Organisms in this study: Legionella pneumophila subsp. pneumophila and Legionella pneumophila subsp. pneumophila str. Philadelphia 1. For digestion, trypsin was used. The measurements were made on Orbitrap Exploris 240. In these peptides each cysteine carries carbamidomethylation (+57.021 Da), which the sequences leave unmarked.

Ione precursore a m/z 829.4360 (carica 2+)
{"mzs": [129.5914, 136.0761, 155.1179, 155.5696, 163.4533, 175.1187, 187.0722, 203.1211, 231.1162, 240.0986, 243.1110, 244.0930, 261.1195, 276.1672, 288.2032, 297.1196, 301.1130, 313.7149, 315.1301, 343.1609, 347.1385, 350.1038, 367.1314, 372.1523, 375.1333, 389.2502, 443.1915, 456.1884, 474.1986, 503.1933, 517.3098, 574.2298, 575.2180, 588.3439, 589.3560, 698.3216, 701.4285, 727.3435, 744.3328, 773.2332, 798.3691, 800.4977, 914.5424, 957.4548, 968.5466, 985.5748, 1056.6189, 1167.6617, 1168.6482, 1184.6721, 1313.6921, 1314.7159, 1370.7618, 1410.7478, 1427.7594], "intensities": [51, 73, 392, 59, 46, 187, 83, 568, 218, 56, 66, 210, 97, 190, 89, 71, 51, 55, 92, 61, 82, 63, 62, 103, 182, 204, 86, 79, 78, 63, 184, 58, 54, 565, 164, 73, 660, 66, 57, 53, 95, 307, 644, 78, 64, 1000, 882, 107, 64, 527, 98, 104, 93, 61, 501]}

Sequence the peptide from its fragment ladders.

Precursor at m/z 829.4360 and 2+, hence neutral mass 1656.857 Da.

Start at 19.018 (water plus a proton) and follow the y series from the C-terminus:
y1 175.1187: +156.1009 = R
y2 276.1672: +101.0485 = T
y3 389.2502: +113.0830 = L/I
y4 517.3098: +128.0596 = Q
y5 588.3439: +71.0341 = A
y6 701.4285: +113.0846 = L/I
y7 800.4977: +99.0692 = V
y8 914.5424: +114.0447 = N
y9 985.5748: +71.0324 = A
y10 1056.6189: +71.0441 = A
y11 1184.6721: +128.0532 = Q
y ion 1427.7594: +243.0873 = a gap that fits D + Q, or E + N, or G + W (order open)
From: last y ion; to: whole peptide (MH+); difference: 230.11 = a gap that fits E + T, or M + V (order open)

b ladder, starting at 1.007 for a proton, read from the N-terminus:
b2 231.1162: +230.1089 = a gap that fits E + T, or M + V (order open)
b ion 474.1986: +243.0824 = a gap that fits D + Q, or E + N, or G + W (order open)
b ion 744.3328: +270.1342 = a gap that fits N + R (order open)
b ion 957.4548: +213.1220 = a gap that fits G + R, or N + V (order open)

Partial sequence: [gap 230.1089][gap 243.0824]QAANVLAQLTR. L stands for leucine or isoleucine, which have the same mass.

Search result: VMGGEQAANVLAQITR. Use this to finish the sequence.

230.1089: VM, 230.109 by calculation
243.0824: GGE, 243.086 by calculation
Total: 1656.862 Da calculated, 1656.857 Da from the precursor.

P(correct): 99%
Matched peaks: 175.1187 y1 | 187.0722 int(GE) | 203.1211 a2 | 231.1162 b2 | 244.0930 int(GGE) | 276.1672 y2 | 297.1196 int(GEQ-H2O) | 315.1301 int(GEQ) | 372.1523 int(GGEQ) | 375.1333 int(MGGE) | 389.2502 y3 | 456.1884 b5-H2O | 474.1986 b5 | 517.3098 y4 | 588.3439 y5 | 701.4285 y6 | 744.3328 b8 | 800.4977 y7 | 914.5424 y8 | 957.4548 b10 | 968.5466 y9-NH3 | 985.5748 y9 | 1056.6189 y10 | 1167.6617 y11-NH3 | 1184.6721 y11 | 1410.7478 y14-NH3 | 1427.7594 y14